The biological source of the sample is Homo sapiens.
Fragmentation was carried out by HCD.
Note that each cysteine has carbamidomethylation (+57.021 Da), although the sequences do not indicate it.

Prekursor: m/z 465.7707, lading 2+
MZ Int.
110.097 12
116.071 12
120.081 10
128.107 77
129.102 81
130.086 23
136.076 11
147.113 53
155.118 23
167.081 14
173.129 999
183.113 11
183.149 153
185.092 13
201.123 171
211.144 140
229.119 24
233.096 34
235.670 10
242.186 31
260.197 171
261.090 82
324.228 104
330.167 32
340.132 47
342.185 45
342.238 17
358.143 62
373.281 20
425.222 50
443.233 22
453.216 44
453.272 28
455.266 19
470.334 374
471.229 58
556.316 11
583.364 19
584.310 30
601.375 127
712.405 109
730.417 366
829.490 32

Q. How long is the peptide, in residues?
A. Its length is 8 residues.

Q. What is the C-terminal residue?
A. That is lysine (K).

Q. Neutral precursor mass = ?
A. 929.527 Da, which is the difference m/z − 1.00728 multiplied by 2.

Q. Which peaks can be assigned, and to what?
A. y1 (147.113), y2 (260.197), y3 (373.281), y4 (470.334), y4^2 (235.670), y5 (601.375), y6 (730.417), y7 (829.490), b2 (201.123), b3 (330.167), y1-H2O (129.102), y1-NH3 (130.086), y2-H2O (242.186), y6-H2O (712.405), b2-H2O (183.113), a2 (173.129), int PI-CO (183.149), int PI (211.144), int VE (229.119), int EM-CO (233.096), int EM (261.090), int PIL (324.228), int EMP-H2O (340.132), int MPI (342.185), int EMP (358.143), int MPIL (455.266), int EMPI (471.229)

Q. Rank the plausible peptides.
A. TVEMPILK 0.99

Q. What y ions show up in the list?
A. y1, y2, y3, y4, y5, y6 and y7.

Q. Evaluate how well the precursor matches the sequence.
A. Theoretical m/z = 465.7701, thus error = +1.3 ppm.

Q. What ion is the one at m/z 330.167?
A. m/z 330.167 is b3: the first 3 residues (TVE), charge 1+.

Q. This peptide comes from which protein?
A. C-terminal-binding protein 1 (CTBP1, Q13363), residues 39 to 46 (other genes whose proteins hold it: 1).